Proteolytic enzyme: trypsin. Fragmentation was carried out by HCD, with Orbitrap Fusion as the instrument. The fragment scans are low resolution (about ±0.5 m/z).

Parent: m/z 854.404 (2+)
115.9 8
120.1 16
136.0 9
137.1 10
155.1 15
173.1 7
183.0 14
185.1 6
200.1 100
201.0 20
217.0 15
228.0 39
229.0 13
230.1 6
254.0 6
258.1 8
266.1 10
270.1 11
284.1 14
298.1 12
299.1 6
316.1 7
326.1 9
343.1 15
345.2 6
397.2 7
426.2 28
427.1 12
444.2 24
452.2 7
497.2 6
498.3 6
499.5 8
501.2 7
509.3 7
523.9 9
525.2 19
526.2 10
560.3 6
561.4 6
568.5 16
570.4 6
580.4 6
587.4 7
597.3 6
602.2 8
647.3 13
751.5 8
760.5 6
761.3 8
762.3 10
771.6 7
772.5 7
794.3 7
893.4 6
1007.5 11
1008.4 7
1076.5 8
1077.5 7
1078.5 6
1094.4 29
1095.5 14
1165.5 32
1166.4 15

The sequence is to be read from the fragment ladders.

Charge 2+ and m/z 854.404 put the neutral mass of the precursor at 1706.793 Da.

y series from the C-terminal end, starting value H2O + H+ (19.018):
y ion 155.1: +136.1 = a stretch of undetermined residues
y ion 284.1: +129.0 = E
y ion 397.2: +113.1 = L/I
y ion 560.3: +163.1 = Y
y ion 647.3: +87.0 = S
y ion 762.3: +115.0 = D
y ion 893.4: +131.1 = M
y ion 1007.5: +114.1 = N
y ion 1094.4: +86.9 = S
y ion 1165.5: +71.1 = A
From the last y ion up to MH+: 542.3 = a stretch of undetermined residues

Stepping through the b ions from the N-terminus, beginning from a proton (1.007):
b2 228.0: +227.0 = tentatively A + R, or K/Q + V, or L/I + N, order unknown
b3 343.1: +115.1 = D
b4 444.2: +101.1 = T

Joining the ladders at b 444.2 and y 1165.5: 99.1 = V

From these steps alone: {227.0}DTVASNMDSYLE{136.1}. Read L as L or I.

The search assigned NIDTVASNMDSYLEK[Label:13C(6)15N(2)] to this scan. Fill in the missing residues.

NI weighs 227.127, for the gap of 227.0.
K[Label:13C(6)15N(2)] weighs 136.109, for the gap of 136.1.
Its calculated mass is 1706.791 Da, and the precursor gives 1706.793.

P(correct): 99%
Identified fragments: {"a2+": 200.1, "b2+": 228.0, "y10+": 1165.5, "y9+": 1094.4, "b4-H2O+": 426.2, "b4+": 444.2, "b5-H2O+": 525.2, "y1+": 155.1, "b3+": 343.1, "y10+ 13C": 1166.4, "y2+": 284.1, "y9+ 13C": 1095.5, "y5+": 647.3, "y8+": 1007.5, "y2-H2O+": 266.1, "y1-H2O+": 137.1, "y6+": 762.3, "b3-NH3+": 326.1, "Y immonium": 136.0, "y9-H2O+": 1076.5, "y3+": 397.2, "y8+ 13C": 1008.4, "y7+": 893.4, "y4+": 560.3, "b6-NH3+": 597.3}